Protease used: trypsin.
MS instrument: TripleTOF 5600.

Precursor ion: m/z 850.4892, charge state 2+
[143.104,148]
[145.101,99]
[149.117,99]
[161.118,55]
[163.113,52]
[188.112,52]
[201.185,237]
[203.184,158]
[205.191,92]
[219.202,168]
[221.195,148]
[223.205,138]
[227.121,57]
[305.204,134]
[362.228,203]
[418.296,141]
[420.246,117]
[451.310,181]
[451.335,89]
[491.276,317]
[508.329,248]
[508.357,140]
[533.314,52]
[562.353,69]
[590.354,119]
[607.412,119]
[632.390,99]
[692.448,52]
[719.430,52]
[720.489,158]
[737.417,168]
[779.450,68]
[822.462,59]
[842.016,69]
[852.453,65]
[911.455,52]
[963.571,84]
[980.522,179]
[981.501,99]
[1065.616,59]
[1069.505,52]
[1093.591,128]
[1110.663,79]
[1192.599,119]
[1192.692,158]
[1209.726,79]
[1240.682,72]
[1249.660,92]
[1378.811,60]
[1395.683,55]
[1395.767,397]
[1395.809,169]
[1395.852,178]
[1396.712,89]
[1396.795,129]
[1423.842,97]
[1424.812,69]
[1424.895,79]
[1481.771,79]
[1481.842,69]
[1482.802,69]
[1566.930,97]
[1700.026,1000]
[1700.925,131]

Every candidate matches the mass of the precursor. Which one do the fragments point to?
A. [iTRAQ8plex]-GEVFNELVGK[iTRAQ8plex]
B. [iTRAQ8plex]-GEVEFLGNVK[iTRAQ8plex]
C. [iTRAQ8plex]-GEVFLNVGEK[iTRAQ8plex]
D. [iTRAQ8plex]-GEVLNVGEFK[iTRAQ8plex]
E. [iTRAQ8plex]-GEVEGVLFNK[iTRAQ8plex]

Option: A; peptide: [iTRAQ8plex]-GEVFNELVGK[iTRAQ8plex]. b and y ions that find a matching peak: 12 for A, 7 for B, 9 for C, 7 for D and 7 for E.

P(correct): 99%
Fragment assignments: y1 = 451.310, y3 = 607.412, y4 = 720.489, y6 = 963.571, y7 = 1110.663, y8 = 1209.726, b1 = 362.228, b2 = 491.276, b3 = 590.354, b4 = 737.417, b7 = 1093.591, b9 = 1249.660, y8-NH3 = 1192.692, a3 = 562.353